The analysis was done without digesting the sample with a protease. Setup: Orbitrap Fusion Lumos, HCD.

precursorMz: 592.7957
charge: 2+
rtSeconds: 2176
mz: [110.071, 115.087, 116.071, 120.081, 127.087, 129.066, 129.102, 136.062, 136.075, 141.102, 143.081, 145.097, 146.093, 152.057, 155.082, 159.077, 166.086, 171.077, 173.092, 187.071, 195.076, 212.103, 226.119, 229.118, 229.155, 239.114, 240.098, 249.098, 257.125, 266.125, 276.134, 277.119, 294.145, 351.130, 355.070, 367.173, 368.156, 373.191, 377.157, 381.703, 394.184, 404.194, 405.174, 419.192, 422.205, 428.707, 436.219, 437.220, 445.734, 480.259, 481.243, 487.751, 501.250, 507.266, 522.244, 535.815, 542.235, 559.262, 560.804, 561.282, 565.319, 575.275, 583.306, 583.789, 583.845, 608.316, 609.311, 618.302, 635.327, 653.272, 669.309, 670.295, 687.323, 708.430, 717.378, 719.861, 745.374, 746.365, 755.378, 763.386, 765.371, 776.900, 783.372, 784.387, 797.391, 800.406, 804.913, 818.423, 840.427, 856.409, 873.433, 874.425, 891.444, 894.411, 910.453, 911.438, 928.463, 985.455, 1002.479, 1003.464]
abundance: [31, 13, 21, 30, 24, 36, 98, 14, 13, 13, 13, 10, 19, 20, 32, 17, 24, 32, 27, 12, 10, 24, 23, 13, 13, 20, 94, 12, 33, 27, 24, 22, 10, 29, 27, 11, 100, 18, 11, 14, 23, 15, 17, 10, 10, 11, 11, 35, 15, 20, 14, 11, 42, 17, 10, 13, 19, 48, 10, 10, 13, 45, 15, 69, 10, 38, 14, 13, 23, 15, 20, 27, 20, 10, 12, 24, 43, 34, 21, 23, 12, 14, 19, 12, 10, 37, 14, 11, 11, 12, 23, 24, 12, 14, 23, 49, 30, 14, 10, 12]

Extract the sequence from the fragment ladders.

Charge 2+ and m/z 592.7957 put the neutral mass of the precursor at 1183.577 Da.

y-ion ladder, read starting at the C-terminus, from H2O plus a proton (19.018):
y1 166.086: +147.068 = F
y2 294.145: +128.059 = Q
y3 422.205: +128.060 = Q
y4 559.262: +137.057 = H
y5 687.323: +128.061 = Q
y6 800.406: +113.083 = L/I
y7 928.463: +128.057 = Q
Taking the last y ion from MH+ leaves 256.12 = a gap consistent with Q + Q

From a start of one proton (1.007), the b ions read from the N-terminal end:
b2 257.125: +256.118 = a gap consistent with Q + Q
b? 763.386: +506.261 = an unassigned stretch
b? 891.444: +128.058 = Q
Remaining mass between the last b ion and MH+ - H2O: 275.13 = a gap (could be F + Q, or K + M(+15.99), in either order)

Reading, N- to C-terminus: [256.118 Da]QLQHQQF (unresolved stretches are given as masses). Any L could be I.

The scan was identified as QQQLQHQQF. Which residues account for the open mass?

256.118 Da is QQ, whose residues add up to 256.117.
Peptide mass: 1183.573 Da (calculated).

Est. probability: 0.99
Labelled peaks: 166.09 y1, 294.15 y2, 422.21 y3, 559.26 y4, 687.32 y5, 800.41 y6, 928.46 y7, 257.13 b2, 763.39 b6, 891.44 b7, 276.13 y2-H2O, 277.12 y2-NH3, 404.19 y3-H2O, 405.17 y3-NH3, 542.24 y4-NH3, 670.30 y5-NH3, 783.37 y6-NH3, 911.44 y7-NH3, 239.11 b2-H2O, 240.10 b2-NH3, 367.17 b3-H2O, 368.16 b3-NH3, 480.26 b4-H2O, 481.24 b4-NH3, 608.32 b5-H2O, 745.37 b6-H2O, 746.37 b6-NH3, 373.19 b6-H2O++, 873.43 b7-H2O, 874.43 b7-NH3, 437.22 b7-H2O++, 1002.48 b8-NH3, 501.25 b8-H2O++, 583.79 prec-H2O++, 266.13 internal-QH, 394.18 internal-QHQ, 507.27 internal-QLQH, 522.24 internal-QHQQ, 110.07 Imm-H, 120.08 Imm-F